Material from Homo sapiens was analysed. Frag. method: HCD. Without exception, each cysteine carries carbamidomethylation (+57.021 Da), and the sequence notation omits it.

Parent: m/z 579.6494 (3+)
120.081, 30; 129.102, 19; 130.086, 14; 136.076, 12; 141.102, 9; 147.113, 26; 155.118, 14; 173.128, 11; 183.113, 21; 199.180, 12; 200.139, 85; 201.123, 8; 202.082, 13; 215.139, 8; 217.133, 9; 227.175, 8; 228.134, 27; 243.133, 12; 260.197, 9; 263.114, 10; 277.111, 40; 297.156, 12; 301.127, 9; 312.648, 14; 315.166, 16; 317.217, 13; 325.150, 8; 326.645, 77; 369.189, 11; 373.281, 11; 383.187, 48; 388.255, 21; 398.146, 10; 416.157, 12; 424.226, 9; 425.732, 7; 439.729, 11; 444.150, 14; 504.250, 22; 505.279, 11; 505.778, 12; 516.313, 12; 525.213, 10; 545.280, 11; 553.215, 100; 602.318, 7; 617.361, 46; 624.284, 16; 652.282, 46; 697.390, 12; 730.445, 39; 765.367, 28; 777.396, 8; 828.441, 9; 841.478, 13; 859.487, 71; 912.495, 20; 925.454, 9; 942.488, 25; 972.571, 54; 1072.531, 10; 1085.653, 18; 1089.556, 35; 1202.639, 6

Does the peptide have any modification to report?
The answer is no.

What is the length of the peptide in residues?
Length: 15 residues.

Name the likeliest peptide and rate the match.
HYDHVLIELTQAGLK 99%

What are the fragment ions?
mz,ion
147.113,y1+
260.197,y2+
317.217,y3+
388.255,y4+
516.313,y5+
617.361,y6+
730.445,y7+
859.487,y8+
972.571,y9+
1085.653,y10+
301.127,b2+
416.157,b3+
553.215,b4+
277.111,b4++
652.282,b5+
326.645,b5++
765.367,b6+
383.187,b6++
439.729,b7++
504.250,b8++
129.102,y1-H2O+
130.086,y1-NH3+
841.478,y8-H2O+
398.146,b3-H2O+
624.284,a5+
199.180,int LI-CO
215.139,int LT
227.175,int LI
243.133,int IE
136.076,imm Y

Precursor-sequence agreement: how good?
We calculate m/z 579.6492, so the error is +0.4 ppm.

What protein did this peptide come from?
DNA replication licensing factor MCM6 (MCM6, Q14566), residues 782 to 796.